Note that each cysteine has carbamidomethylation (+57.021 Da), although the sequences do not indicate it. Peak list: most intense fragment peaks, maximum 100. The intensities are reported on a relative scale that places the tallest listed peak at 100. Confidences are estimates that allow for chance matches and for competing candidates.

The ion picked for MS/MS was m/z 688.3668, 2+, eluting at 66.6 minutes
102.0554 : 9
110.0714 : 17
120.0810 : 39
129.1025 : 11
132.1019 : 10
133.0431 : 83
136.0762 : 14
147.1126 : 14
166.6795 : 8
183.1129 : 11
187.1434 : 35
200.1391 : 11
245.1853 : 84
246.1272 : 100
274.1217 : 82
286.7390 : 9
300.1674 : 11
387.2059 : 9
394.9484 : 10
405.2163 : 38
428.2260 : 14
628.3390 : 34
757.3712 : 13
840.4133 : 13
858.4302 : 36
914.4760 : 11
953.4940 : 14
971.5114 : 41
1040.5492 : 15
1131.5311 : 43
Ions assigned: 132.1019: y1, 245.1853: y2, 405.2163: y3, 300.1674: b2, 428.2260: b3, 628.3390: b5, 858.4302: b7, 971.5114: b8, 1131.5311: b9, 387.2059: y3-H2O, 840.4133: b7-H2O, 953.4940: b8-H2O, 246.1272: internal IC-CO, 274.1217: internal IC, 102.0554: imm(E), 133.0431: imm(C(cam))
Proposed peptides:
#1 GK[GG]QSLETICLL [near certain]
Monoisotopic mass: 1374.7177 Da
Precursor mass error: +1.0 ppm
Termini: one end was not made by the enzyme

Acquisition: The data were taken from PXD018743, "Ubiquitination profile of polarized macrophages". Sample origin: Mus musculus. Experimental condition: material: macrophages; treatment: vehicle (PBS); extract: K-ε-GG ubiquitin remnant peptide enrichment. Proteins were digested with trypsin. Instrument = Q Exactive; fragmentation = HCD.